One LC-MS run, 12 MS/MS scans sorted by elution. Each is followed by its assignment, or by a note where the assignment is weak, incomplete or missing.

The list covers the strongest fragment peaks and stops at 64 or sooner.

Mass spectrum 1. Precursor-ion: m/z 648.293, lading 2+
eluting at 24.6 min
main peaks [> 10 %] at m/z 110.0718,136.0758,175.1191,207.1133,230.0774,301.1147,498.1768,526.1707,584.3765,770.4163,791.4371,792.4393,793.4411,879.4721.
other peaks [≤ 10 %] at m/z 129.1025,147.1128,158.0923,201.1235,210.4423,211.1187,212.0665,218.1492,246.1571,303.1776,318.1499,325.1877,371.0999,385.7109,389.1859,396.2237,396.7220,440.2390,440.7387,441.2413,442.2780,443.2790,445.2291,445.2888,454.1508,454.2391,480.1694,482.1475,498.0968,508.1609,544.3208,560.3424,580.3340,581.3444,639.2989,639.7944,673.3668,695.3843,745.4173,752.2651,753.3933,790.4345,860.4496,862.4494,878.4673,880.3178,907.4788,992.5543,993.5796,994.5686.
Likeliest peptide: C(pyrocam)GSTHPEQLQR (confidence 70%)
Observed mass: 1294.571 Da
Fragment ions: 110.0718 H immonium; 158.0923 y1-NH3; 175.1191 y1; 303.1776 y2; 371.0999 b4-H2O; 385.7109 y6++; 454.2391 y7++; 498.1768 a5; 508.1609 b5-H2O; 526.1707 b5; 544.3208 y4; 673.3668 y5; 752.2651 b7; 753.3933 y6-NH3; 770.4163 y6; 880.3178 b8; 907.4788 y7

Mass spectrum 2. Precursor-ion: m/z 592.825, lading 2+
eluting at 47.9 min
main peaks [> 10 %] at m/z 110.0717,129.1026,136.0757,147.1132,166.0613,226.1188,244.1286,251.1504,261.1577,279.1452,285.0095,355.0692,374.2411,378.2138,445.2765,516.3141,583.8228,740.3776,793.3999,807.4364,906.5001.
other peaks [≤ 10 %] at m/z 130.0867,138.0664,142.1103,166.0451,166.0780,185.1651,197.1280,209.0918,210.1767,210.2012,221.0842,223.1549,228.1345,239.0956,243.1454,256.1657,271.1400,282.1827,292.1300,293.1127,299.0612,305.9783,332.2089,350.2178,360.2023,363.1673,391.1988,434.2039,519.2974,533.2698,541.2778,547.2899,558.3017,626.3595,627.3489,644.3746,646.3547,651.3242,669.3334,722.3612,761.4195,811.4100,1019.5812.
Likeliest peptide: (fo)-HLVYQAAINK (confidence 90%)
Molecular formula: C54H85N15O15 | Species: Clostridioides difficile | Observed mass: 1183.635 Da
Fragment ions: 110.0717 H immonium; 129.1026 y1-H2O; 130.0867 y1-NH3; 136.0757 Y immonium; 138.0664 a1; 147.1132 y1; 166.0613 b1; 228.1345 int IN; 243.1454 y2-H2O; 244.1286 y2-NH3; 251.1504 a2; 256.1657 int AAI; 261.1577 y2; 271.1400 int QAA; 279.1452 b2; 292.1300 int YQ; 350.2178 a3; 360.2023 b3-H2O; 363.1673 int YQA; 374.2411 y3; 378.2138 b3; 391.1988 int VYQ; 434.2039 int YQAA; 445.2765 y4; 516.3141 y5; 541.2778 b4; 583.8228 precursor-H2O++; 627.3489 y6-NH3; 644.3746 y6; 651.3242 b5-H2O; 669.3334 b5; 722.3612 b6-H2O; 740.3776 b6; 793.3999 b7-H2O; 807.4364 y7; 811.4100 b7; 906.5001 y8; 1019.5812 y9

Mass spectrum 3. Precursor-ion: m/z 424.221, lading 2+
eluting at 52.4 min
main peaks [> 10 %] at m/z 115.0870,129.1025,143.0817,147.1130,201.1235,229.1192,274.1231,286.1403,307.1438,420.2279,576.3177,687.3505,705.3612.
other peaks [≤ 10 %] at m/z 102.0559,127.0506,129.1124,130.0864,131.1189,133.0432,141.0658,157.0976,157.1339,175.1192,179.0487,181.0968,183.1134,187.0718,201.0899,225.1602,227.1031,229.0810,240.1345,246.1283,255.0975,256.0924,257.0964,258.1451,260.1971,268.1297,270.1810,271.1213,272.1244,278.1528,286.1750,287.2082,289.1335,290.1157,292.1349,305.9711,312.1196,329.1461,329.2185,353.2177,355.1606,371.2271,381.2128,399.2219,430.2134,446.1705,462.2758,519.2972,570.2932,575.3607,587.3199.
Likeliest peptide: (carb)-VEGVIC(cam)K (confidence 85%)
Molecular formula: C35H62N10O12S | Species: Clostridioides difficile | Observed mass: 846.427 Da
Fragment ions: 102.0559 E immonium; 115.0870 a1; 129.1025 y1-H2O; 130.0864 y1-NH3; 133.0432 C(cam) immonium; 143.0817 b1; 147.1130 y1; 157.0976 int GV; 187.0718 int EG; 246.1283 int IC(cam)-CO; 268.1297 int EGV-H2O; 270.1810 int GVI; 272.1244 b2; 274.1231 int IC(cam); 286.1403 int EGV; 289.1335 y2-H2O; 290.1157 y2-NH3; 307.1438 y2; 329.1461 b3; 399.2219 int EGVI; 420.2279 y3; 430.2134 int GVIC(cam); 519.2972 y4; 576.3177 y5; 687.3505 y6-H2O; 705.3612 y6

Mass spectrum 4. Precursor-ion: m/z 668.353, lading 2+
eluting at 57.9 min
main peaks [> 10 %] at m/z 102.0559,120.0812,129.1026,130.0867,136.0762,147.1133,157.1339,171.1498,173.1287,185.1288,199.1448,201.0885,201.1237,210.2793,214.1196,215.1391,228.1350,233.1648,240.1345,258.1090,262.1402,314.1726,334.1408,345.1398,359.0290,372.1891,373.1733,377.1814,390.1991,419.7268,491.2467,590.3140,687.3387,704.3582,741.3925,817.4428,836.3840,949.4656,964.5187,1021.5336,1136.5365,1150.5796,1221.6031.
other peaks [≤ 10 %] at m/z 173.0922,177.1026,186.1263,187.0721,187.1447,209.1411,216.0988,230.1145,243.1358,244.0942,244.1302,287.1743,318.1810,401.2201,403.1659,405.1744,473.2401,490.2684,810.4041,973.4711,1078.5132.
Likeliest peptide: IAEGFINVTQDK as its M+1 isotope (confidence 99%)
Molecular formula: C59H95N15O20 | Species: Clostridioides difficile | Observed mass: 1334.691 Da (M+1 peak)
Fragment ions: 102.0559 E immonium; 120.0812 F immonium; 129.1026 y1-H2O; 130.0867 y1-NH3; 147.1133 y1; 157.1339 a2; 173.0922 int AE-CO; 173.1287 int VT-CO; 185.1288 b2; 187.0721 int EG; 201.0885 int AE; 201.1237 int VT; 214.1196 int NV; 216.0988 int QD-CO; 228.1350 int IN; 230.1145 int TQ; 244.0942 int QD; 244.1302 y2-H2O; 258.1090 int AEG; 262.1402 y2; 314.1726 b3; 318.1810 int GFI; 334.1408 int EGF; 345.1398 int TQD; 372.1891 y3-H2O; 373.1733 y3-NH3; 390.1991 y3; 405.1744 int AEGF; 473.2401 y4-H2O; 491.2467 y4; 590.3140 y5; 687.3387 y6-NH3; 704.3582 y6; 817.4428 y7; 964.5187 y8; 1021.5336 y9; 1150.5796 y10; 1221.6031 y11

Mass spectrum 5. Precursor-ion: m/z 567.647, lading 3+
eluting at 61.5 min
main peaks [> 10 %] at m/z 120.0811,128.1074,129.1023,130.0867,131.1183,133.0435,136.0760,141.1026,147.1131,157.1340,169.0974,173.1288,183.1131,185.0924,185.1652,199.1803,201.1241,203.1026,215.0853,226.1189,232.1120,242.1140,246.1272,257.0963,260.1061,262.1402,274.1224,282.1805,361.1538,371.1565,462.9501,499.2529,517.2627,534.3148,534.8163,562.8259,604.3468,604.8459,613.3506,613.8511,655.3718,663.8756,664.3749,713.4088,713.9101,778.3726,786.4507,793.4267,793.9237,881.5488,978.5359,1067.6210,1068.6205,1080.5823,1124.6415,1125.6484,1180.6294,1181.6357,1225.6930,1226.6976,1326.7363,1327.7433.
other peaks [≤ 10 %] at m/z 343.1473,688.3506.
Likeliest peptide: IC(cam)VTTGPAIRIPGTDK as its M+2 isotope (confidence 99%)
Molecular formula: C73H127N21O23S | Species: Clostridioides difficile | Observed mass: 1699.919 Da (M+2 peak)
Fragment ions: 129.1023 y1-H2O; 130.0867 y1-NH3; 133.0435 C(cam) immonium; 147.1131 y1; 226.1189 int GPA; 246.1272 a2; 262.1402 y2; 274.1224 b2; 282.1805 int PAI; 361.1538 int C(cam)VT; 371.1565 int PGTD; 499.2529 y5-H2O; 517.2627 y5; 534.3148 y10++; 534.8163 y10++ isotope; 562.8259 y11++; 604.3468 y12-H2O++; 604.8459 y12-H2O++ isotope; 613.3506 y12++; 613.8511 y12++ isotope; 663.8756 y13++; 664.3749 y13++ isotope; 713.4088 y14++; 713.9101 y14++ isotope; 786.4507 y7; 793.4267 y15++; 793.9237 y15++ isotope; 1067.6210 y10; 1068.6205 y10 isotope; 1124.6415 y11; 1125.6484 y11 isotope; 1225.6930 y12; 1226.6976 y12 isotope; 1326.7363 y13; 1327.7433 y13 isotope

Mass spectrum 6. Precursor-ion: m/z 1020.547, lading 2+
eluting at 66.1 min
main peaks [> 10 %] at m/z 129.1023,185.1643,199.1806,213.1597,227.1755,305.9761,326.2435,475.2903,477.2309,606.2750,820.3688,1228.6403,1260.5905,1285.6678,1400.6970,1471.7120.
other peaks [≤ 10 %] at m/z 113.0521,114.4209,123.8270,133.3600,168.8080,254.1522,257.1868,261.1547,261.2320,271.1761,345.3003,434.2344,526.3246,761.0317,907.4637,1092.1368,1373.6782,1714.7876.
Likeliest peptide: IIVIEADGPGEEDIIAKEK as its M+1 isotope (confidence 90%)
Molecular formula: C90H151N21O32 | Species: Clostridioides difficile | Observed mass: 2039.079 Da (M+1 peak)
Fragment ions: 129.1023 y1-H2O; 185.1643 int IV-CO; 199.1806 a2; 213.1597 int IV; 227.1755 b2; 326.2435 b3; 475.2903 y4; 1228.6403 y11; 1285.6678 y12; 1400.6970 y13; 1471.7120 y14

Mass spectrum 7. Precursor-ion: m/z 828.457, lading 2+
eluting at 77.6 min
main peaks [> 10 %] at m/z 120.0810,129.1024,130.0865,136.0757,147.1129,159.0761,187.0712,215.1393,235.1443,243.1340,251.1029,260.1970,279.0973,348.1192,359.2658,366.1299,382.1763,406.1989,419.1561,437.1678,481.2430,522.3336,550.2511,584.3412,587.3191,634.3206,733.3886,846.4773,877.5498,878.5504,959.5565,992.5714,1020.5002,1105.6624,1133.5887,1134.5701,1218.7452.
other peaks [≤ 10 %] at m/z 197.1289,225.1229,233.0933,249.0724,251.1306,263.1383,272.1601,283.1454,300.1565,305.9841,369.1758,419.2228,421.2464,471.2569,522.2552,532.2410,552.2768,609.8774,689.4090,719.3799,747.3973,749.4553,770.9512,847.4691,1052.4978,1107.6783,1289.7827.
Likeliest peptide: DYSAIIDKNIYVLK as its M+1 isotope (confidence 99%)
Molecular formula: C77H123N17O23 | Species: Clostridioides difficile | Observed mass: 1654.899 Da (M+1 peak)
Fragment ions: 129.1024 y1-H2O; 130.0865 y1-NH3; 136.0757 Y immonium; 147.1129 y1; 159.0761 int SA; 235.1443 int YV-CO; 251.1029 a2; 260.1970 y2; 263.1383 int YV; 272.1601 int SAI; 279.0973 b2; 348.1192 b3-H2O; 359.2658 y3; 366.1299 b3; 419.1561 b4-H2O; 437.1678 b4; 471.2569 int IDKN; 522.2552 a5; 522.3336 y4; 532.2410 b5-H2O; 550.2511 b5; 609.8774 y10++; 749.4553 y6; 877.5498 y7; 878.5504 y7 isotope; 992.5714 y8; 1020.5002 b9; 1105.6624 y9; 1133.5887 b10; 1218.7452 y10; 1289.7827 y11

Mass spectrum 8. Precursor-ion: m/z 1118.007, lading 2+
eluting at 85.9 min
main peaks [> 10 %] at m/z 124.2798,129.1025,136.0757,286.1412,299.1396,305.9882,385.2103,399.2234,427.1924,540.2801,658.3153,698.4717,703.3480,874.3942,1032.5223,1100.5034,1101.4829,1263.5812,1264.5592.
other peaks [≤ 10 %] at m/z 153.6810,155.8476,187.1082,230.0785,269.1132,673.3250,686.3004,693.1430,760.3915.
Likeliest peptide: LGIDVTC(cam)DPEYPSQNLYYS as its M+1 isotope (confidence 55%) or LGIDVTC(cam)DPEYPSQN(deam)LYYS (confidence 10%)
Observed mass: 2233.999 Da (M+1 peak)
Fragment ions for the first candidate: 136.0757 Y immonium; 269.1132 y2; 286.1412 int GID; 385.2103 int GIDV; 399.2234 b4; 427.1924 int PSQN; 540.2801 int PSQNL; 874.3942 b8; 1100.5034 b10; 1263.5812 b11

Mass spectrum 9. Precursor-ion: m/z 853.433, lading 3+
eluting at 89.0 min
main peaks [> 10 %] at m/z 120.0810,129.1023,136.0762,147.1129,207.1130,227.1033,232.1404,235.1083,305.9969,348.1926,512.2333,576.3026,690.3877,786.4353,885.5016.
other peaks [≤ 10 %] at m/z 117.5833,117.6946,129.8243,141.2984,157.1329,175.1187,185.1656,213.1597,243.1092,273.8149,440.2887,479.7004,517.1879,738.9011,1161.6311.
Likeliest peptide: YAILATNYGSNDLEFVPIGEDKK as its M+1 isotope (confidence 45%) or YAILATNYGSNDLEFVPLGEDKK as its M+1 isotope (confidence 45%)
Observed mass: 2557.277 Da (M+1 peak)
Fragment ions for the first candidate: 120.0810 F immonium; 129.1023 y1-H2O; 136.0762 Y immonium; 147.1129 y1; 207.1130 a2; 235.1083 b2; 348.1926 b3; 512.2333 int PIGED; 576.3026 y5; 786.4353 y7; 885.5016 y8; 1161.6311 y10

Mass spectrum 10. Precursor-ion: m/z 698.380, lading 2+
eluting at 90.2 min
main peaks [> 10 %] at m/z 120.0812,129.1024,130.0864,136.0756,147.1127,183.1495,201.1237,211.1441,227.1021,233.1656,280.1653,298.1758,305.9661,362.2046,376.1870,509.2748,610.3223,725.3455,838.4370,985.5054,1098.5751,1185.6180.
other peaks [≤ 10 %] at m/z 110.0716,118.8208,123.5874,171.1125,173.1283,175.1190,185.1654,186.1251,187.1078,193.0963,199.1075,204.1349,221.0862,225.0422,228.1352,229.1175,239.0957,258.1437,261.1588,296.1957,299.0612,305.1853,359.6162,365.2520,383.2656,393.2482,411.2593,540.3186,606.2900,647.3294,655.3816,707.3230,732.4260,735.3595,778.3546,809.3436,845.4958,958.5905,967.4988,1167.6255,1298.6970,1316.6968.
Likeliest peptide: PLSIFIDTFGTGK (confidence 99%)
Molecular formula: C66H102N14O19 | Species: Clostridioides difficile | Observed mass: 1394.745 Da
Fragment ions: 120.0812 F immonium; 129.1024 y1-H2O; 130.0864 y1-NH3; 147.1127 y1; 173.1283 int LS-CO; 183.1495 a2; 186.1251 y2-H2O; 187.1078 y2-NH3; 201.1237 int LS; 204.1349 y2; 211.1441 b2; 229.1175 int ID; 233.1656 int IF-CO; 261.1588 int IF; 280.1653 b3-H2O; 298.1758 b3; 305.1853 y3; 362.2046 y4; 376.1870 int FID; 383.2656 a4; 393.2482 b4-H2O; 411.2593 b4; 509.2748 y5; 540.3186 b5-H2O; 610.3223 y6; 707.3230 y7-H2O; 725.3455 y7; 838.4370 y8; 967.4988 y9-H2O; 985.5054 y9; 1098.5751 y10; 1167.6255 y11-H2O; 1185.6180 y11; 1298.6970 y12

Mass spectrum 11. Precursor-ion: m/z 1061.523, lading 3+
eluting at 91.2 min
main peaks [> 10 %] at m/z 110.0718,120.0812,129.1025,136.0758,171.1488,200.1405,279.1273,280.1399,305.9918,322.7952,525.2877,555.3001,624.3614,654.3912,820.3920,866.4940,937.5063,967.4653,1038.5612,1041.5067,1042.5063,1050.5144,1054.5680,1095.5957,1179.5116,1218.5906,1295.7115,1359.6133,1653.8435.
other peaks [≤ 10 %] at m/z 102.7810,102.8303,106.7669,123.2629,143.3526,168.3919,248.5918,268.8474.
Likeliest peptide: (carb)-VHPENTVFTYQGDGDLASIGTAEIVHAAAR (confidence 35%)
Observed mass: 3181.547 Da
Fragment ions: 110.0718 H immonium; 120.0812 F immonium; 136.0758 Y immonium; 280.1399 b2; 525.2877 y5; 624.3614 y6; 820.3920 b7; 866.4940 y8; 937.5063 y9; 967.4653 b8; 1038.5612 y10; 1050.5144 b9-H2O; 1095.5957 y11; 1295.7115 y13; 1359.6133 b11

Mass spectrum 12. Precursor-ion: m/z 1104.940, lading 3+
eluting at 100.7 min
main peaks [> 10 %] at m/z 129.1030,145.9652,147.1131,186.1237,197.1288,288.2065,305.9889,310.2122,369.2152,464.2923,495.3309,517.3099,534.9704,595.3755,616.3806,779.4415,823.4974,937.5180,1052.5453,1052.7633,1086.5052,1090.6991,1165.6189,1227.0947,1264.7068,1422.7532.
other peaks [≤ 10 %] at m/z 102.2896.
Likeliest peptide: GKPVIPATVLLLDGETGEVSAVLDGTYVTQIR as its M+1 isotope (confidence 90%)
Molecular formula: C148H247N37O48 | Species: Clostridioides difficile | Observed mass: 3311.798 Da (M+1 peak)
Fragment ions: 186.1237 b2; 197.1288 int PV; 288.2065 y2; 310.2122 int PVI; 369.2152 int PATV; 495.3309 b5; 517.3099 y4; 616.3806 y5; 779.4415 y6; 937.5180 y8; 1052.5453 y9; 1165.6189 y10; 1264.7068 y11; 1422.7532 y13

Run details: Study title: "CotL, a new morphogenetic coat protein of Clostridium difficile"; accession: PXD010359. The sample originates from Clostridioides difficile 630. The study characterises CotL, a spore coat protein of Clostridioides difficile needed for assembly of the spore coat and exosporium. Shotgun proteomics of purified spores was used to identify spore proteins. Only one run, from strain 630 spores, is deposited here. Conditions of this sample: strain: 630; material: spores; extract: total spore proteins, urea 8 M. Proteolytic enzyme: trypsin. Mass spectrometer: Q Exactive HF. Fragmentation method: HCD.